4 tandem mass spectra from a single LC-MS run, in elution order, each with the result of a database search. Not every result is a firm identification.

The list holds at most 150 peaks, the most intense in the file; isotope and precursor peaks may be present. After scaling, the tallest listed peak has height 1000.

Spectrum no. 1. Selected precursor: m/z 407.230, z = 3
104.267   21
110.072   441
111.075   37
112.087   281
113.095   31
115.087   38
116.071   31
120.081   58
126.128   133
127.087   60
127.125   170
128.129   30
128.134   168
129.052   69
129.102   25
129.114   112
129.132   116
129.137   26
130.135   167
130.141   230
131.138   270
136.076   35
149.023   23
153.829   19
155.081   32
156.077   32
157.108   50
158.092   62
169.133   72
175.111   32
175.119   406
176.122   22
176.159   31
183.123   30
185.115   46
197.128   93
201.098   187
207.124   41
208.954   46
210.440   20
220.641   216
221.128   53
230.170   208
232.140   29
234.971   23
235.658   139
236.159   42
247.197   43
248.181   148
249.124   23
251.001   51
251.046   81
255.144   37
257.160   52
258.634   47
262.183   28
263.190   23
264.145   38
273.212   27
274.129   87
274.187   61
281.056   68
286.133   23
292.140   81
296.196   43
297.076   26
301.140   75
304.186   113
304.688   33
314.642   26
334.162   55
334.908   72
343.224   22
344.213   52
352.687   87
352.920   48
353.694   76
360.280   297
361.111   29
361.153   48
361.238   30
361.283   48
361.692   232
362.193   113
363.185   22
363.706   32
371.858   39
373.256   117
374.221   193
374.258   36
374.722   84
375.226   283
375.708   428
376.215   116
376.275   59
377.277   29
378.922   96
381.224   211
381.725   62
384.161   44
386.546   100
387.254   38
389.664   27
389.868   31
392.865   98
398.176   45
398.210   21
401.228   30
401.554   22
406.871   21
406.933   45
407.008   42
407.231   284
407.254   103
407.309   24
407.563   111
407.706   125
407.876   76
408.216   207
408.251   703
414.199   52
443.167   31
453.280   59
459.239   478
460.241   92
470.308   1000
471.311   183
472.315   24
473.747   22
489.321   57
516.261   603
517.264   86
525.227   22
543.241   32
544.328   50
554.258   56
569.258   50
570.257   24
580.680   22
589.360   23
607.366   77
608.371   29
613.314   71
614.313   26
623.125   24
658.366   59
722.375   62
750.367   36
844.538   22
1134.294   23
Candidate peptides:
#1 [TMT6plex]-NN[Deamidated]GPHPVVR	0.99
PTMs: a TMT 6/10/11-plex tag on the N-terminus and deamidation on N2
Molecular formula: C50[13C]4H87N16[15N]O15
Calculated monoisotopic mass: 1218.6672 Da
Protein's organism: Oceanidesulfovibrio marinus
Annotation: [(175.119, "y1"), (274.187, "y2"), (373.256, "y3"), (470.308, "y4"), (235.658, "y4++"), (607.366, "y5"), (304.186, "y5++"), (381.224, "y7++"), (344.213, "b1"), (459.239, "b2"), (516.261, "b3"), (613.314, "b4"), (750.367, "b5"), (473.747, "b7++"), (157.108, "y1-H2O"), (158.092, "y1-NH3"), (257.160, "y2-NH3"), (453.280, "y4-NH3"), (722.375, "a5"), (401.228, "precursor-H2O+++"), (401.554, "precursor-NH3+++"), (407.231, "precursor+++"), (127.087, "internal GP-CO"), (155.081, "internal GP"), (169.133, "internal PV-CO"), (197.128, "internal PV"), (292.140, "internal GPH"), (296.196, "internal PVV"), (110.072, "Imm-H"), (112.087, "Imm-R-NH3"), (129.114, "Imm-R"), (230.170, "whole tag"), (126.128, "reporter ion"), (127.125, "reporter ion"), (128.129, "reporter ion"), (128.134, "reporter ion"), (129.132, "reporter ion"), (129.137, "reporter ion"), (130.135, "reporter ion"), (130.141, "reporter ion"), (131.138, "reporter ion"), (111.075, "Imm-H isotope"), (176.122, "y1 isotope"), (236.159, "y4++ isotope"), (304.688, "y5++ isotope"), (374.258, "y3 isotope"), (381.725, "y7++ isotope"), (407.563, "precursor+++ isotope"), (460.241, "b2 isotope"), (471.311, "y4 isotope"), (472.315, "y4 2nd isotope"), (517.264, "b3 isotope"), (608.371, "y5 isotope"), (614.313, "b4 isotope")]

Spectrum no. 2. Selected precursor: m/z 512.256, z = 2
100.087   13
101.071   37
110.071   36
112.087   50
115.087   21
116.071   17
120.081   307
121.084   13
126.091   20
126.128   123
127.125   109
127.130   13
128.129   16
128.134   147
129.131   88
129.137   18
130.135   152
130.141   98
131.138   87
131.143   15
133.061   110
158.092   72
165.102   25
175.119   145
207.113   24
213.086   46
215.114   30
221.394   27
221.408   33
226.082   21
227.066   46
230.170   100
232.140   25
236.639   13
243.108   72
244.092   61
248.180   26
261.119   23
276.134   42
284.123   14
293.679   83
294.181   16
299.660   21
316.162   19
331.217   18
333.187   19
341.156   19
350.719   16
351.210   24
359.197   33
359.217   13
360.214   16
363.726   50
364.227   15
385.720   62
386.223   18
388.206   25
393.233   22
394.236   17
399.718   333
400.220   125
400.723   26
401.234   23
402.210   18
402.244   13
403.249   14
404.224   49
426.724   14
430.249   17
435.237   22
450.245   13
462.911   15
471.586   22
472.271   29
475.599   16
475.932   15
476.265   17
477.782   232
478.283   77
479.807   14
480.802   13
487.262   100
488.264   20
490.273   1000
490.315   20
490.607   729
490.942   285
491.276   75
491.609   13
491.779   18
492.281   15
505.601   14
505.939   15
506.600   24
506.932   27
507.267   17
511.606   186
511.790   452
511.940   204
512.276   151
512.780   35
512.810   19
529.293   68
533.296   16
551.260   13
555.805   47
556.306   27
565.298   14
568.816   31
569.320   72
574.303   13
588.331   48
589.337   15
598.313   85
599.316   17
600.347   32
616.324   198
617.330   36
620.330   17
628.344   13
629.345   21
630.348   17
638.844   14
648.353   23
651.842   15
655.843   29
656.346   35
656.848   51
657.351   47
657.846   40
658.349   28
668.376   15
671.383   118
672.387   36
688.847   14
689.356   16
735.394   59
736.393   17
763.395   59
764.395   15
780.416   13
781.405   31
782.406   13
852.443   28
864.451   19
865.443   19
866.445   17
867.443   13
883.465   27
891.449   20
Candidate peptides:
#1 [TMT6plex]-GNAGSFQN	0.80
#2 something else	0.20
Annotation: [(133.061, "y1"), (261.119, "y2"), (401.234, "b2"), (472.271, "b3"), (529.293, "b4"), (616.324, "b5"), (763.395, "b6"), (891.449, "b7"), (243.108, "y2-H2O"), (244.092, "y2-NH3"), (598.313, "b5-H2O"), (588.331, "a5"), (735.394, "a6"), (101.071, "Imm-Q"), (120.081, "Imm-F"), (230.170, "whole tag"), (126.128, "reporter ion"), (127.125, "reporter ion"), (127.130, "reporter ion"), (128.129, "reporter ion"), (128.134, "reporter ion"), (129.131, "reporter ion"), (129.137, "reporter ion"), (130.135, "reporter ion"), (130.141, "reporter ion"), (131.138, "reporter ion"), (131.143, "reporter ion"), (121.084, "Imm-F isotope"), (589.337, "a5 isotope"), (599.316, "b5-H2O isotope"), (617.330, "b5 isotope"), (736.393, "a6 isotope"), (764.395, "b6 isotope")]

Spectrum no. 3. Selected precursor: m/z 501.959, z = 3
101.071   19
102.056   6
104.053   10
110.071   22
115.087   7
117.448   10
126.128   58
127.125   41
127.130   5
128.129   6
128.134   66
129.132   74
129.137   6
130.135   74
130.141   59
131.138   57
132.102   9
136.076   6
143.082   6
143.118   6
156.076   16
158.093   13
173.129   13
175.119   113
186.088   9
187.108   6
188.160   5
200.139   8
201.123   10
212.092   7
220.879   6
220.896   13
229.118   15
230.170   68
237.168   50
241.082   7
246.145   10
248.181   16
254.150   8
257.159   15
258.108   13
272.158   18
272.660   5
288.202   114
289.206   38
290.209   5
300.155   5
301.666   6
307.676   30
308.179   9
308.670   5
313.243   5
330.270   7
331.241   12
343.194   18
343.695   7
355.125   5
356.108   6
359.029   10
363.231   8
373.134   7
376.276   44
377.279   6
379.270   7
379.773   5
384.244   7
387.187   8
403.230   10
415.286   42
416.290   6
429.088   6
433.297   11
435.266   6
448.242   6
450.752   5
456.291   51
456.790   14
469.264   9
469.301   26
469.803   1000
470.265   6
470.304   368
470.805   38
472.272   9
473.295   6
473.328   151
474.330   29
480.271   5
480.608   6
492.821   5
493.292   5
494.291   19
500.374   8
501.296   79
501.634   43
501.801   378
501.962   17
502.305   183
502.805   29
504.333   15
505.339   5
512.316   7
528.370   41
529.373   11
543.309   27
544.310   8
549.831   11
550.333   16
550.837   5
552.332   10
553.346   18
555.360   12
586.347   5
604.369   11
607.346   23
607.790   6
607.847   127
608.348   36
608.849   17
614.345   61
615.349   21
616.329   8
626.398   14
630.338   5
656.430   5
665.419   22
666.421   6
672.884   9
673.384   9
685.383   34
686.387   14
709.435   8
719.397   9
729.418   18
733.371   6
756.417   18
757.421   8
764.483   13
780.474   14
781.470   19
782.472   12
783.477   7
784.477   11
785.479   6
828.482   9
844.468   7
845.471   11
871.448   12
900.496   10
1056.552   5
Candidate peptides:
#1 K[TMT6plex]GLQEDMPK[TMT6plex]	0.70
#2 something else	0.30
Annotation: [(376.276, "y1"), (473.328, "y2"), (237.168, "y2++"), (604.369, "y3"), (719.397, "y4"), (415.286, "b2"), (528.370, "b3"), (656.430, "b4"), (900.496, "b6"), (450.752, "b6++"), (330.270, "a1"), (101.071, "Imm-Q"), (102.056, "Imm-E"), (104.053, "Imm-M"), (230.170, "whole tag"), (126.128, "reporter ion"), (127.125, "reporter ion"), (127.130, "reporter ion"), (128.129, "reporter ion"), (128.134, "reporter ion"), (129.132, "reporter ion"), (129.137, "reporter ion"), (130.135, "reporter ion"), (130.141, "reporter ion"), (131.138, "reporter ion"), (377.279, "y1 isotope"), (416.290, "b2 isotope"), (474.330, "y2 isotope"), (529.373, "b3 isotope")]

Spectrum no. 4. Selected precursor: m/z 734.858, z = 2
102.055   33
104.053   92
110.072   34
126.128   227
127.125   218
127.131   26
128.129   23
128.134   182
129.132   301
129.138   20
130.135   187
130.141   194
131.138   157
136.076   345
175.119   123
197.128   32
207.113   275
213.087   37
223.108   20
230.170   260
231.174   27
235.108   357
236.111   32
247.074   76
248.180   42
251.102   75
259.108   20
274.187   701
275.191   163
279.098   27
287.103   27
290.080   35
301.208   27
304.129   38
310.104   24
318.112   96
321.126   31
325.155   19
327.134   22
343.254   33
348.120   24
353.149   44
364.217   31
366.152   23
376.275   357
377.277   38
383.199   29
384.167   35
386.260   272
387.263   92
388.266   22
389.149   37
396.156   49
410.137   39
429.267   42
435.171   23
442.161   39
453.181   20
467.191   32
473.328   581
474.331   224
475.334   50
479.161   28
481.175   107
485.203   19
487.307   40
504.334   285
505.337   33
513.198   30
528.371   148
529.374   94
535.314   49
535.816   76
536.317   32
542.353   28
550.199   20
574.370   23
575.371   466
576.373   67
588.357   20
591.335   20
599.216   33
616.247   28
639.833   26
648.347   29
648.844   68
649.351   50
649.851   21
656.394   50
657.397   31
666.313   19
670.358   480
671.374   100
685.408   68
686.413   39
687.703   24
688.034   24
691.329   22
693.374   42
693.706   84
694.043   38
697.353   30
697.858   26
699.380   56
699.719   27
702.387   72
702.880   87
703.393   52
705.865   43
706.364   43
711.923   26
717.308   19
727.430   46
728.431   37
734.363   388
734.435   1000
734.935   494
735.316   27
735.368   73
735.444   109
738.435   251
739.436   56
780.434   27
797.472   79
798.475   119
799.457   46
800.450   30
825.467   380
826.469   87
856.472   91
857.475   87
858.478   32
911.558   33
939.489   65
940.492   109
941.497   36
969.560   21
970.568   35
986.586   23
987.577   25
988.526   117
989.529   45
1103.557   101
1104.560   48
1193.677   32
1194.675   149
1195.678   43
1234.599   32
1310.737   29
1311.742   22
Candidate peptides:
#1 YAMDYSYAQK[TMT6plex]	0.90
PTMs: a TMT 6/10/11-plex tag on K10
Molecular formula: C64[13C]4H98N13[15N]O20S
Calculated monoisotopic mass: 1467.6907 Da
Protein's organism: Oceanidesulfovibrio marinus
Annotation: [(376.275, "y1"), (504.334, "y2"), (575.371, "y3"), (738.435, "y4"), (825.467, "y5"), (988.526, "y6"), (1103.557, "y7"), (1234.599, "y8"), (235.108, "b2"), (366.152, "b3"), (481.175, "b4"), (487.307, "y2-NH3"), (207.113, "a2"), (453.181, "a4"), (318.112, "internal AMD"), (410.137, "internal MDY"), (485.203, "internal YSYA"), (104.053, "Imm-M"), (136.076, "Imm-Y"), (230.170, "whole tag"), (126.128, "reporter ion"), (127.125, "reporter ion"), (127.131, "reporter ion"), (128.129, "reporter ion"), (128.134, "reporter ion"), (129.132, "reporter ion"), (129.138, "reporter ion"), (130.135, "reporter ion"), (130.141, "reporter ion"), (131.138, "reporter ion"), (231.174, "whole tag isotope"), (236.111, "b2 isotope"), (377.277, "y1 isotope"), (505.337, "y2 isotope"), (576.373, "y3 isotope"), (739.436, "y4 isotope"), (826.469, "y5 isotope"), (989.529, "y6 isotope"), (1104.560, "y7 isotope")]

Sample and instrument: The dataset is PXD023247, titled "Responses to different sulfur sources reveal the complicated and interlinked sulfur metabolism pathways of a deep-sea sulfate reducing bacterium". Taxonomy: Oceanidesulfovibrio marinus. Sample conditions: run type: fraction series; strain: CS1; material: cells. Cleaved with trypsin. The mass spectrometer used was Q Exactive Plus, with HCD as the fragmentation method.